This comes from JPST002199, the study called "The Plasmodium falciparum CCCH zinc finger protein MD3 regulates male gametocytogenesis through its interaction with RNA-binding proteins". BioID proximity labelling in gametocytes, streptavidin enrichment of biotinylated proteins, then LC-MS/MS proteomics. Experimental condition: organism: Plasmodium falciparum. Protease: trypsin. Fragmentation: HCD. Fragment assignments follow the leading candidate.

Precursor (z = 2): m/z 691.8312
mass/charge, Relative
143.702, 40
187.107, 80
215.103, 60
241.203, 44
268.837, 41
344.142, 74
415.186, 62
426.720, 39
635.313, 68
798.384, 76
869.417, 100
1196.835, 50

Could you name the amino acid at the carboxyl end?
Arginine, R.

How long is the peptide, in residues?
It contains 12 residues.

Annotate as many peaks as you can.
635.313 -> y5, 798.384 -> y6, 869.417 -> y7, 215.103 -> b2, 344.142 -> b3, 415.186 -> b4, 187.107 -> a2

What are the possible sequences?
{"DVEAVAYPSFER": "99%"}